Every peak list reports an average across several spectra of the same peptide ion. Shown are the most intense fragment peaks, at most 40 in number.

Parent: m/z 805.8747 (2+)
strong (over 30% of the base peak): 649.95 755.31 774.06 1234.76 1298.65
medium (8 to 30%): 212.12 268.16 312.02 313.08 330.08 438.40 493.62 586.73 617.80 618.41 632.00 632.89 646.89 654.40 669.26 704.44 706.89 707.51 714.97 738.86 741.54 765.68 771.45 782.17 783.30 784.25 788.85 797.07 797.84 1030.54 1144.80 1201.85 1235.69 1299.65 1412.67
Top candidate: TPNPGNTM[Oxidation]SEQL[Label:13C(6)]GDK
Confidence: firm, 99%
PTMs: oxidation on M8 and a heavy SILAC label on L12
Monoisotopic mass: 1609.7349 Da
Cleavages seen: 6 of 14
Source protein: ATP-dependent zinc metalloprotease FtsH (ftsH, P0AAI3)
Residues: 630-644
Protein's organism: Escherichia coli
Order not fixed by the main ion series: P4-G5, T7-Q11, L12-K15
Peaks accounted for: 313.08 b3 | 438.40 y4 | 649.95 y12++ | 654.40 a7 | 706.89 y13++ | 755.31 y14++ | 797.07 parent-H2O++ | 1030.54 y9 | 1144.80 y10 | 1298.65 y12 | 1299.65 y12 isotope | 1412.67 y13

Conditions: The sample was obtained from Escherichia coli. Acquired with HCD fragmentation. The fragment scans are low resolution (about ±0.5 m/z).